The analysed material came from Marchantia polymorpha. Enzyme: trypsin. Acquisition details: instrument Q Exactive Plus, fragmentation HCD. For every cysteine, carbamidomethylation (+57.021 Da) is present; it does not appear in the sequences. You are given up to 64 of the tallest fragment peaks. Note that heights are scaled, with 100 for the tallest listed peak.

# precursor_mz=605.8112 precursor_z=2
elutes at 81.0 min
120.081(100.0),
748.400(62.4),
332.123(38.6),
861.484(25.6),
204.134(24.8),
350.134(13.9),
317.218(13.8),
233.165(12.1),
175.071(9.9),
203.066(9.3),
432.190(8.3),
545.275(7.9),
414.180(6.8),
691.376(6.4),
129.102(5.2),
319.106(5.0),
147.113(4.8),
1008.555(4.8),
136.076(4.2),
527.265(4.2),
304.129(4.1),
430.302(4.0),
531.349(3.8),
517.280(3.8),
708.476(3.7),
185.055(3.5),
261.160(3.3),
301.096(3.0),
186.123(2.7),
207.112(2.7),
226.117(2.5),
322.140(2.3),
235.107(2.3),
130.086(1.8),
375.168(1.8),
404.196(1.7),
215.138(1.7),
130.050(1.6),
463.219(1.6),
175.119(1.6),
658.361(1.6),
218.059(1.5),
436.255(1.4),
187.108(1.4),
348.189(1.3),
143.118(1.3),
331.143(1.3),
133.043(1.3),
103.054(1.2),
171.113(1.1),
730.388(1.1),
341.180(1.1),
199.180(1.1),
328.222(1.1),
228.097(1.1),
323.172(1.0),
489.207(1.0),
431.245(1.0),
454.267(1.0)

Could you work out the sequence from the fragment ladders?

Precursor m/z = 605.8112, charge = 2+, neutral mass = 1209.608 Da.

y ions read from the C-terminal end; the starting point is water plus a proton (19.018):
y1 147.113: +128.095 = K
y2 204.134: +57.021 = G
y3 317.218: +113.084 = L/I
y4 430.302: +113.084 = L/I
y5 531.349: +101.047 = T
y6 691.376: +160.027 = C(+57.02)
y7 748.400: +57.024 = G
y8 861.484: +113.084 = L/I
y9 1008.555: +147.071 = F
Going from the last y ion to the whole peptide (MH+): 202.06 = a gap (could be A + M, or D + S, in either order)

Reading from the N-terminal end, the b series starts at a proton (1.007):
b2 203.066: +202.059 = a gap (could be A + M, or D + S, in either order)
b3 350.134: +147.068 = F
b4 463.219: +113.085 = L/I

These singly charged ions give only part of the sequence: <202.059>FLGCTLLGK. I and L are not distinguished.

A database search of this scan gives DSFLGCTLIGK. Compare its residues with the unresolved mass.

202.059: DS, 202.059 by calculation
The whole peptide comes to 1209.606 Da, against 1209.608 measured.

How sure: 99%
Annotation:
120.081  immonium F
748.400  y7
332.123  b3-H2O
861.484  y8
204.134  y2
350.134  b3
317.218  y3
233.165  int(FL-CO)
175.071  a2
203.066  b2
432.190  int(LGCT)
691.376  y6
129.102  y1-H2O
319.106  int(GCT)
147.113  y1
1008.555  y9
430.302  y4
531.349  y5
185.055  b2-H2O
261.160  int(FL)
301.096  int(GCT-H2O)
186.123  y2-H2O
207.112  int(SF-CO)
322.140  a3
235.107  int(SF)
130.086  y1-NH3
375.168  int(CTL)
215.138  int(TL)
463.219  b4
218.059  int(GC)
187.108  y2-NH3
348.189  int(SFL)
143.118  int(LG-CO)
331.143  int(LGC)
133.043  immonium C(cam)
171.113  int(LG)
730.388  y7-H2O
328.222  int(TLI)
431.245  y8^2+